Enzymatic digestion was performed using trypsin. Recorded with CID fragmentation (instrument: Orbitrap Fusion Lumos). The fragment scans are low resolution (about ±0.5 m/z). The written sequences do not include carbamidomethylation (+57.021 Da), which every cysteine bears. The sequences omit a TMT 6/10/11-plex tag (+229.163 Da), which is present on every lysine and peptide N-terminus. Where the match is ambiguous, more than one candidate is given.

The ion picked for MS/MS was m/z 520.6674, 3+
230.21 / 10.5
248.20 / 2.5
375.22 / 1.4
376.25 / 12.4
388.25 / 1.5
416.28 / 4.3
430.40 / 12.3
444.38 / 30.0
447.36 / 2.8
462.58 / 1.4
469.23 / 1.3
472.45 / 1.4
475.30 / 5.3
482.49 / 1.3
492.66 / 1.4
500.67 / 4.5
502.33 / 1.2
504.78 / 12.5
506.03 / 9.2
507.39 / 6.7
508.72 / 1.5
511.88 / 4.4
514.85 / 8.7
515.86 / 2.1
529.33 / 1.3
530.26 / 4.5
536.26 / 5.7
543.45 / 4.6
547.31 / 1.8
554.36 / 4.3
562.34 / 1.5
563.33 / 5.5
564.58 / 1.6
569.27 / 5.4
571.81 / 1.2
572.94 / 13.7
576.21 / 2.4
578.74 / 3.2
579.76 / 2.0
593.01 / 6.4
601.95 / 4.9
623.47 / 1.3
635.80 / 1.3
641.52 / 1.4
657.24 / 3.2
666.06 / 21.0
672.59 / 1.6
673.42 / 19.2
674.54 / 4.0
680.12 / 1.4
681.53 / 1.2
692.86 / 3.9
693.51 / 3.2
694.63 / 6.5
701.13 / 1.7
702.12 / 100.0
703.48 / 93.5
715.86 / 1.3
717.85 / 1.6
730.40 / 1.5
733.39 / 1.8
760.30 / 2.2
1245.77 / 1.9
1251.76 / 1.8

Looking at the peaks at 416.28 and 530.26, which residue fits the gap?
Spacing 113.98 -> asparagine (N), residue mass 114.04.

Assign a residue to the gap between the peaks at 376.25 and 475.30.
Delta = 99.05; match: valine (V) (residue mass 99.07).

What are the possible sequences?
WNKPTVK
Reliability: 99%

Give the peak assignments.
376.25: y1 +K, 475.30: y2 +V, 576.21: y3 +T, 673.42: y4 +P, 572.94: y6(2+) +NK, 416.28: b1 +W, 530.26: b2 +N, 444.38: b3(2+) +K, 543.45: b5(2+) +PT, 593.01: b6(2+) +V, 514.85: parent-H2O(3+), 674.54: y4+i